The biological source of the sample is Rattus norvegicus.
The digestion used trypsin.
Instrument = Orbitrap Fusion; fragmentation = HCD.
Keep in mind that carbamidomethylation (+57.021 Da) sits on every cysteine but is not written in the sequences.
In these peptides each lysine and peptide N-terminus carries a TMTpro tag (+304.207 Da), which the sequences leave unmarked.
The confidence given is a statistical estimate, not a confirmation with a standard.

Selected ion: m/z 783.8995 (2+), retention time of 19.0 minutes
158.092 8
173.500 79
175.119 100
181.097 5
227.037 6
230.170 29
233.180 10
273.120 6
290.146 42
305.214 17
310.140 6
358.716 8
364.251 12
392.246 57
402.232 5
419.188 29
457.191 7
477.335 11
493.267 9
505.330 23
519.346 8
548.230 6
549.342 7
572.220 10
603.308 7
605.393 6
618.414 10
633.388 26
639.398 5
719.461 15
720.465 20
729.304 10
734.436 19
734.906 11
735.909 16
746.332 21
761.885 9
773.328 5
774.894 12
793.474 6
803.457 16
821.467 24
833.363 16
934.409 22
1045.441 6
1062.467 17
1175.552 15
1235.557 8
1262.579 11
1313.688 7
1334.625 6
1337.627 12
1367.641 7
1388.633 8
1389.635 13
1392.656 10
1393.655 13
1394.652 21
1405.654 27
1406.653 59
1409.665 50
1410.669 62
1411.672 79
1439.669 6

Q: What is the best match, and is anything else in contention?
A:
  SIQTSPTEEDR | 99%

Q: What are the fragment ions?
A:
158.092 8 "y1-NH3"
173.500 79 "n/a"
175.119 100 "y1"
181.097 5 "n/a"
227.037 6 "n/a"
230.170 29 "n/a"
233.180 10 "n/a"
273.120 6 "y2-NH3"
290.146 42 "y2"
305.214 17 "whole tag"
310.140 6 "n/a"
358.716 8 "n/a"
364.251 12 "a1"
392.246 57 "b1"
402.232 5 "n/a"
419.188 29 "y3"
457.191 7 "internal-PTEE"
477.335 11 "a2"
493.267 9 "n/a"
505.330 23 "b2"
519.346 8 "n/a"
548.230 6 "y4"
549.342 7 "n/a"
572.220 10 "internal-PTEED"
603.308 7 "n/a"
605.393 6 "a3"
618.414 10 "n/a"
633.388 26 "b3"
639.398 5 "n/a"
719.461 15 "n/a"
720.465 20 "n/a"
729.304 10 "y6-NH3"
734.436 19 "b4"
734.906 11 "n/a"
735.909 16 "n/a"
746.332 21 "y6"
761.885 9 "n/a"
773.328 5 "n/a"
774.894 12 "parent-H2O(2+)"
793.474 6 "a5"
803.457 16 "b5-H2O"
821.467 24 "b5"
833.363 16 "y7"
934.409 22 "y8"
1045.441 6 "y9-NH3"
1062.467 17 "y9"
1175.552 15 "y10"
1235.557 8 "n/a"
1262.579 11 "n/a"
1313.688 7 "n/a"
1334.625 6 "n/a"
1337.627 12 "n/a"
1367.641 7 "n/a"
1388.633 8 "n/a"
1389.635 13 "n/a"
1392.656 10 "n/a"
1393.655 13 "n/a"
1394.652 21 "n/a"
1405.654 27 "n/a"
1406.653 59 "n/a"
1409.665 50 "n/a"
1410.669 62 "n/a"
1411.672 79 "n/a"
1439.669 6 "n/a"

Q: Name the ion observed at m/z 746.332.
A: m/z 746.332, ion y6, the last 6 residues (PTEEDR), charge 1+.

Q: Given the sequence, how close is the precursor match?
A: The calculated value is m/z 783.9002, and the resulting error is -0.8 ppm.